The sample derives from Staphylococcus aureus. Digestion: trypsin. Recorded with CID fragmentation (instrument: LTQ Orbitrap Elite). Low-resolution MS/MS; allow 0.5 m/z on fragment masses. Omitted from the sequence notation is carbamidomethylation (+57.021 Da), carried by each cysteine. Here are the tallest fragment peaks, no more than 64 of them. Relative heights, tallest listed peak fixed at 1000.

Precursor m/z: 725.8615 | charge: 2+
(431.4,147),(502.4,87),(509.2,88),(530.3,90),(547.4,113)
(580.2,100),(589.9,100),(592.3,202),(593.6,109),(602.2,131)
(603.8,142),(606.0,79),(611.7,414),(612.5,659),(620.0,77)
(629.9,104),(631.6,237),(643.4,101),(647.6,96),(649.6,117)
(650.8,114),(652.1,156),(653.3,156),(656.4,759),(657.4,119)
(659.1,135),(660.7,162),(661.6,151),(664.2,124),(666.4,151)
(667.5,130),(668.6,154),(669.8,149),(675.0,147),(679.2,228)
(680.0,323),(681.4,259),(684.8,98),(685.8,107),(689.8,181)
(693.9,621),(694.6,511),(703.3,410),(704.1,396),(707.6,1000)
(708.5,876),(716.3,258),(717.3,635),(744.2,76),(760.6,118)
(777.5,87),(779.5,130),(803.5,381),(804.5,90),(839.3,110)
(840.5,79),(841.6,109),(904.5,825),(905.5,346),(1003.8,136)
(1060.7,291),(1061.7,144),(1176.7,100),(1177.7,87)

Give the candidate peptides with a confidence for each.
LNYGVTFPM(+15.99)HQK
Confidence: 99%
Other possibilities: nothing close

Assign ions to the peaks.
431.4 -> b4-NH3, 502.4 -> y8(2+), 530.3 -> b5-NH3, 547.4 -> b5, 612.5 -> y10(2+), 656.4 -> y5, 657.4 -> y5 13C, 717.3 -> p-H2O(2+), 777.5 -> b7-H2O, 803.5 -> y6, 804.5 -> y6 13C, 904.5 -> y7, 905.5 -> y7 13C, 1060.7 -> y9, 1061.7 -> y9 13C, 1176.7 -> b10, 1177.7 -> b10 13C

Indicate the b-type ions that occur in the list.
b5 and b10.